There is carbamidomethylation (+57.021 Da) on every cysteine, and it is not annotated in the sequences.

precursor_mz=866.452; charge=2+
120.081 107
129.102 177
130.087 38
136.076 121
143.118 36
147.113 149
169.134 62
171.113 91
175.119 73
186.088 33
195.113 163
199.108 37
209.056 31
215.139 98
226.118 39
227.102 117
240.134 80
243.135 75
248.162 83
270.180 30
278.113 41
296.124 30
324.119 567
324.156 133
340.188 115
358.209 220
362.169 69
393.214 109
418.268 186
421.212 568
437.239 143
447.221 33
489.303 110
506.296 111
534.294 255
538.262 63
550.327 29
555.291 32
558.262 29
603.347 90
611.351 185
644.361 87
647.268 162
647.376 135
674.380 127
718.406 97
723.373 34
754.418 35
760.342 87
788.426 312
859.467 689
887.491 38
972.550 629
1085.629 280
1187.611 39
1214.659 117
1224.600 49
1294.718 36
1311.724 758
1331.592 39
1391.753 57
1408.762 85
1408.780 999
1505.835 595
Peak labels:
1408.780 → y14
1311.724 → y13
859.467 → y9
972.550 → y10
1505.835 → y15
324.119 → b3
788.426 → y8
1085.629 → y11
534.294 → int(PPPEL)
418.268 → y4
129.102 → y1-H2O
195.113 → int(PP)
647.268 → b6
147.113 → y1
437.239 → int(PPEL)
647.376 → int(PPPELL)
324.156 → int(PPE)
674.380 → y7
227.102 → int(PE)
1214.659 → y12
340.188 → int(PEL)
489.303 → y5
215.139 → int(EL-CO)
171.113 → int(IG)
603.347 → y6
760.342 → b7
248.162 → y2
243.135 → int(EL)
1391.753 → y14-NH3
130.087 → y1-NH3
199.108 → int(PE-CO)
143.118 → int(IG-CO)
186.088 → int(AN)
209.056 → b2-H2O
296.124 → a3
550.327 → int(PPELL)
Potential peptides:
  [Gln->pyro-Glu]-QDPPPELLANANAIGTK (very strong, 99%)
Chemical formula: C76H122N20O26
Monoisotopic mass: 1730.8839 Da
Explained intensity: 76%
Backbone bonds with an ion: 14 of 16
Organism: Verticillium dahliae
Observed mass: 1730.889 Da
Order not fixed by the main ion series: Q1-D2, I14-G15

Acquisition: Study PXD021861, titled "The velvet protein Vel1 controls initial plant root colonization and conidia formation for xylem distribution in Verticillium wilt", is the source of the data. The sample material stems from Verticillium dahliae JR2. Sample conditions: strain: JR2; material: mycelium; medium: potato dextrose medium; time: 72 h growth; extract: GFP-Trap affinity pull-down. Peptides were produced with trypsin as the protease. The mass spectrometer used for acquisition was Q Exactive HF. These are deconvoluted peaks, so an ion of higher charge, the precursor included, can appear at its 1+ m/z.